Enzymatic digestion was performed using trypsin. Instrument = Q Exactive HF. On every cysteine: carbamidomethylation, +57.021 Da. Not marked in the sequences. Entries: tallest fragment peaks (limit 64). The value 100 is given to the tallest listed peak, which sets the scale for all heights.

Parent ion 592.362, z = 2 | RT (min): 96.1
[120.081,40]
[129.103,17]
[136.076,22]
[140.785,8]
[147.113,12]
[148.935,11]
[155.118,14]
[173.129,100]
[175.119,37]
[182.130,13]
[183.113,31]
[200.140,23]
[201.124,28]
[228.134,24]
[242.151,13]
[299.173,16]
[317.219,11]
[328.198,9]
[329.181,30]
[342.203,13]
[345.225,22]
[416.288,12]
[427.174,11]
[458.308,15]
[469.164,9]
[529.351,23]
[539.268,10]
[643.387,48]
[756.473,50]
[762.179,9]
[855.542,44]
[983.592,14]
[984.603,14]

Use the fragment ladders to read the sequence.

With m/z 592.362 and charge 2+, the precursor has a neutral mass of 1182.709 Da.

From the C-terminus, the y series, with water plus one proton (19.018) as its origin:
y1 175.119: +156.101 = R
y3 345.225: +170.106 = maybe A + V, or G + L/I; order not shown
y4 458.308: +113.083 = L/I
y5 529.351: +71.043 = A
y6 643.387: +114.036 = N
y7 756.473: +113.086 = L/I
y8 855.542: +99.069 = V
y9 983.592: +128.050 = Q
Remainder from the last y ion to MH+: 200.12 = maybe L/I + S, or T + V; order not shown

The b-ion series, read from the N-terminus, with a start of 1.007 (one proton):
b2 201.124: +200.117 = maybe L/I + S, or T + V; order not shown
b3 329.181: +128.057 = Q

These singly charged ions give only part of the sequence: [gap 200.117]QVLNAL[gap 170.106]R. L is written for L/I.

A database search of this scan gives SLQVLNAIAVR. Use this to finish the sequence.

200.117 Da is SL, whose residues add up to 200.116.
170.106 Da is AV, whose residues add up to 170.106.
Whole peptide: calculated 1182.708 Da, measured 1182.709.

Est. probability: 99%
What each peak is: y1 (175.119) | y3 (345.225) | y4 (458.308) | y5 (529.351) | y6 (643.387) | y7 (756.473) | y8 (855.542) | y9 (983.592) | b2 (201.124) | b3 (329.181) | y3-NH3 (328.198) | b2-H2O (183.113) | a2 (173.129) | internal QV-CO (200.140) | internal QV (228.134) | internal LQ (242.151) | internal LNA (299.173) | y9 iso1 (984.603)